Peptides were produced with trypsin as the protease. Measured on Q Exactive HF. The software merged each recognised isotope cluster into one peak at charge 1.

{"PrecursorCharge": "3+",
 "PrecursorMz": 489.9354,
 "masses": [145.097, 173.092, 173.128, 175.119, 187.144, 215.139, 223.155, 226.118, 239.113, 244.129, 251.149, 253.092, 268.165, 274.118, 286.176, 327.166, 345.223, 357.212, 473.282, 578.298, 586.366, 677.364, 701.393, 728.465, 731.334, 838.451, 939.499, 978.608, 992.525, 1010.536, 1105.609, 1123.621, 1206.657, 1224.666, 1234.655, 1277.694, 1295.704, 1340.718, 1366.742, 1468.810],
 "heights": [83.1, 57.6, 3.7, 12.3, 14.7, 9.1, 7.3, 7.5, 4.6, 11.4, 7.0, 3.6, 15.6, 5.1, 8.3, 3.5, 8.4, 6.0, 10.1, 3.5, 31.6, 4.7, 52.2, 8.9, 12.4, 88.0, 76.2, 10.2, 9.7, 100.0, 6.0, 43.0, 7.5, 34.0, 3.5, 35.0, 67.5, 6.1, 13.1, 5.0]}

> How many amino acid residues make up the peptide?
It has 14 residues.

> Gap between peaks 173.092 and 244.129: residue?
The observed gap, 71.037, agrees with the residue mass of alanine (A), 71.037.

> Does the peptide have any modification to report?
None to report.

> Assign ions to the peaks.
175.119 y1 +R; 345.223 y3 +AV; 473.282 y4 +Q; 586.366 y5 +L; 701.393 y6 +D; 838.451 y7 +H; 939.499 y8 +T; 1010.536 y9 +A; 1123.621 y10 +I; 1224.666 y11 +T; 1295.704 y12 +A; 1366.742 y13 +A; 173.092 b2 +TA; 244.129 b3 +A; 992.525 y9-H2O; 1105.609 y10-H2O; 1206.657 y11-H2O; 1277.694 y12-H2O; 226.118 b3-H2O; 327.166 b4-H2O; 145.097 a2; 187.144 internal TI-CO; 215.139 internal TI; 239.113 internal TH; 253.092 internal HD; 268.165 internal ATI-H2O; 286.176 internal ATI; 357.212 internal AATI

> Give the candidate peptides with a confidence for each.
TAATIATHDLQAVR [confident]